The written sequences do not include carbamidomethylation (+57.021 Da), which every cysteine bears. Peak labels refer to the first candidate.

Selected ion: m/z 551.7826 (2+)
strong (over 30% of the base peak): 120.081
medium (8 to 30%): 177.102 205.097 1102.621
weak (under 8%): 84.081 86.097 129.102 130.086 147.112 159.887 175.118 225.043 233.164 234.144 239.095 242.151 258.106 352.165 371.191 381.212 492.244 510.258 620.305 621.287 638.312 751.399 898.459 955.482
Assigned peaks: 120.08 imm F, 205.10 b2, 177.10 a2, 86.10 imm L/I, 638.31 y5, 955.48 y8, 751.40 y6, 621.29 y5-NH3, 381.21 y3, 129.10 y1-H2O, 510.26 y4, 352.17 b3, 147.11 y1, 898.46 y7, 234.14 y2, 130.09 y1-NH3, 84.08 imm K-NH3, 620.31 y5-H2O, 492.24 y4-H2O, 242.15 internal LQ, 258.11 internal QE, 371.19 internal LQE
Interpretation: FGFLQEFSK, very strong, 99%
PTMs: none
Calculated mass: 1101.5495 Da
Bond coverage: 8 of 8
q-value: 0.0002
Protein: Contactin-2 (CNTN2, Q02246)
Residues: 129-137
Taxon: Homo sapiens

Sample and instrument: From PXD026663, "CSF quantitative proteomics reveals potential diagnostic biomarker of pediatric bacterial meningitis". The sample under study is from Homo sapiens. Sample details: material: cerebrospinal fluid. Digestion enzyme: trypsin. These spectra were measured on Q Exactive. Peaks come from MaxQuant's processed lists, in which most multiply charged fragments are given as 1+.